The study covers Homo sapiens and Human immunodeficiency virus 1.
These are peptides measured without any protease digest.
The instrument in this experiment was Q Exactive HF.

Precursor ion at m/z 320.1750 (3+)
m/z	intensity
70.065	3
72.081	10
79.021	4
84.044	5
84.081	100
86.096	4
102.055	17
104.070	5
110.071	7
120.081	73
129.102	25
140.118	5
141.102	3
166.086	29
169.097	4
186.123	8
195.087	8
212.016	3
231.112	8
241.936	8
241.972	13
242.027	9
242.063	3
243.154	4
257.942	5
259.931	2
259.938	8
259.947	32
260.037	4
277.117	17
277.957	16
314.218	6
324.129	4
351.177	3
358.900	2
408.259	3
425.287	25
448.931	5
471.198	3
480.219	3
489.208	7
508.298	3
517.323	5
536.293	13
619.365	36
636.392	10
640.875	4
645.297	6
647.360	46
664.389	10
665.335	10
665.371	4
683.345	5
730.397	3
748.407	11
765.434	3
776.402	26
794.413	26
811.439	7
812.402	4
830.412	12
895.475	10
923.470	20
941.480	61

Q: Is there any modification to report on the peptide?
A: None to report.

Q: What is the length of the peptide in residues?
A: It has 9 residues.

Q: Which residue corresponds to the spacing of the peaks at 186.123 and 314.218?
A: The residue mass of lysine (K) is 128.095, which matches the gap of 128.095.

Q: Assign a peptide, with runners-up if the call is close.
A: KGKGVGHEF - firm

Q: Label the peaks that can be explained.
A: [(84.08, "immonium K-NH3"), (120.08, "immonium F"), (647.36, "b7-NH3"), (166.09, "y1"), (776.40, "b8-NH3"), (102.06, "immonium E"), (277.12, "y2-H2O"), (830.41, "y8"), (636.39, "a7"), (72.08, "immonium V"), (664.39, "b7"), (186.12, "b2"), (110.07, "immonium H"), (489.21, "y4"), (314.22, "b3"), (645.30, "y6"), (84.04, "immonium E-H2O"), (324.13, "GHE internal"), (169.10, "b2-NH3"), (812.40, "y8-H2O"), (351.18, "GVGH internal"), (471.20, "y4-H2O")]

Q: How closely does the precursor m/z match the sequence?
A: The m/z should be 320.1750 in theory, so the error is 0.0 ppm.

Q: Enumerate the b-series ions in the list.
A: b2, b3 and b7.